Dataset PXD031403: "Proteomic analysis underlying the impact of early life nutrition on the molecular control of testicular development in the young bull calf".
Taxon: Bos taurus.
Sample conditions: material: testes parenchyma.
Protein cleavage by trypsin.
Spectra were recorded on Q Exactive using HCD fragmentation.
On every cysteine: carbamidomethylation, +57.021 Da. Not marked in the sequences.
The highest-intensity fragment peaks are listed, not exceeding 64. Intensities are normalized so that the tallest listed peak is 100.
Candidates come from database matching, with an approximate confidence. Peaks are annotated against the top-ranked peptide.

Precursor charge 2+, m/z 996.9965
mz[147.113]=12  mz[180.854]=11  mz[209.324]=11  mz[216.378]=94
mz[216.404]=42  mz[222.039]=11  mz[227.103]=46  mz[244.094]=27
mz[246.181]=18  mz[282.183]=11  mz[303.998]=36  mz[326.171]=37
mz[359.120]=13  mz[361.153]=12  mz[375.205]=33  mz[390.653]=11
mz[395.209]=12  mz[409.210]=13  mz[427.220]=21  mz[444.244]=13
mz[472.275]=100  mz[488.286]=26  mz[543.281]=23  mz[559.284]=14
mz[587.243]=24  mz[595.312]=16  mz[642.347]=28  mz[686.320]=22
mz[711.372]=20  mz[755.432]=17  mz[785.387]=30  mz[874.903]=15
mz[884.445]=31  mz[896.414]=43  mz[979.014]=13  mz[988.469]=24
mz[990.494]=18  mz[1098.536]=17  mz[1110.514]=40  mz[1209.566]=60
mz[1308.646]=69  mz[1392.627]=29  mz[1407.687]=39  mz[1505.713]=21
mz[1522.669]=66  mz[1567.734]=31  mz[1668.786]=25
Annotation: 147.113 [y1 +K], 1392.627 [y12], 1505.713 [y13 +L], 375.205 [b3 +LFN], 488.286 [b4 +I]
Shortlist:
  LFNILDVQTTAGECHFK (confidence 0.90)
Monoisotopic mass: 1991.9775 Da | Precursor mass error: +0.5 ppm | Backbone bonds with an ion: 4 of 16 | Source protein: Integrin subunit alpha 4 (ITGA4, F1MEF6) | Protein positions: 839-855 | Organism: Bos taurus